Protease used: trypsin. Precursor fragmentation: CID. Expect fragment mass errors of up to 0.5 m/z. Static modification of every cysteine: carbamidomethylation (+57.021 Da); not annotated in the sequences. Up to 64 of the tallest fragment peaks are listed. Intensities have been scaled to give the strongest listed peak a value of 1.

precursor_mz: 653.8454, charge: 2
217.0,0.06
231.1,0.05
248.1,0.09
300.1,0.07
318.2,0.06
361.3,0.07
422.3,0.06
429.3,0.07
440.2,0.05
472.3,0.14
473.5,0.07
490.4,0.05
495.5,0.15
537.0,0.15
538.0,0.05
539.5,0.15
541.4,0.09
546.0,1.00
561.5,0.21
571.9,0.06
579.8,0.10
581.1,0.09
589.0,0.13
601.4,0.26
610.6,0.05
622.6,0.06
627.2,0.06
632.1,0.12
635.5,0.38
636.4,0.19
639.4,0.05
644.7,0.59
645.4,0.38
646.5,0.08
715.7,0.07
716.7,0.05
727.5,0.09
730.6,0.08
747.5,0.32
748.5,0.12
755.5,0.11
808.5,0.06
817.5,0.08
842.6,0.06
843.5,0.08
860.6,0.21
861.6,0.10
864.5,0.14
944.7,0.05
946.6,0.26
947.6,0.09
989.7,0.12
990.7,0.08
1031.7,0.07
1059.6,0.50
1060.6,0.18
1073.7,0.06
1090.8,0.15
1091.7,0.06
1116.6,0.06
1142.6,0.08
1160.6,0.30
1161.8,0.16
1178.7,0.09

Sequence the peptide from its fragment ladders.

The precursor m/z of 653.8454 at charge 2+ translates to a neutral mass of 1305.676 Da.

y series, C-terminal end first, starting from the mass of water plus a proton (19.018):
y2 248.1: +229.1 = a mass that would fit D + N, or K/Q + T
y3 361.3: +113.2 = L/I
y4 490.4: +129.1 = E
y6 747.5: +257.1 = a mass that would fit A + W, or C(+57.02) + P, or E + K/Q, or R + T
y7 860.6: +113.1 = L/I
y8 989.7: +129.1 = E
y9 1090.8: +101.1 = T
From: last y ion; to: whole peptide (MH+); difference: 215.9 = a mass that would fit D + T, or E + S

b ladder, starting at 1.007 for a proton, read from the N-terminus:
b2 217.0: +216.0 = a mass that would fit D + T, or E + S
b3 318.2: +101.2 = T
b(n) 817.5: +499.3 = residues not identified by this step
b(n) 946.6: +129.1 = E
b(n) 1059.6: +113.0 = L/I
b(n) 1160.6: +101.0 = T
From the last b ion to the whole peptide (MH+, less water): 128.1 = K/Q

The steps fix <gap 216.0>TEL<gap 257.1>ELT(K/Q), where a mass stands for residues that they leave open. L stands for leucine or isoleucine, which have the same mass.

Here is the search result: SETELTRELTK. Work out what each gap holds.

216.0 = SE (calculated 216.075)
257.1 = TR (calculated 257.149)
The peptide's calculated mass is 1305.678 Da.

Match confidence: confident
Explained peaks: b2 at 217.0 | y2-NH3 at 231.1 | y2 at 248.1 | b3-H2O at 300.1 | b3 at 318.2 | y3 at 361.3 | b4-H2O at 429.3 | y4-H2O at 472.3 | y4 at 490.4 | y8²⁺ at 495.5 | y9-H2O²⁺ at 537.0 | y9²⁺ at 546.0 | b10²⁺ at 581.1 | y10-H2O²⁺ at 601.4 | y10²⁺ at 610.6 | prec-H2O²⁺ at 644.7 | y6-NH3 at 730.6 | y6 at 747.5 | y6 M+1 at 748.5 | b7 at 817.5 | y7-H2O at 842.6 | y7-NH3 at 843.5 | y7 at 860.6 | y7 M+1 at 861.6 | b8 at 946.6 | b8 M+1 at 947.6 | y8 at 989.7 | y8 M+1 at 990.7 | a9 at 1031.7 | b9 at 1059.6 | b9 M+1 at 1060.6 | y9-NH3 at 1073.7 | y9 at 1090.8 | y9 M+1 at 1091.7 | b10-H2O at 1142.6 | b10 at 1160.6 | b10 M+1 at 1161.8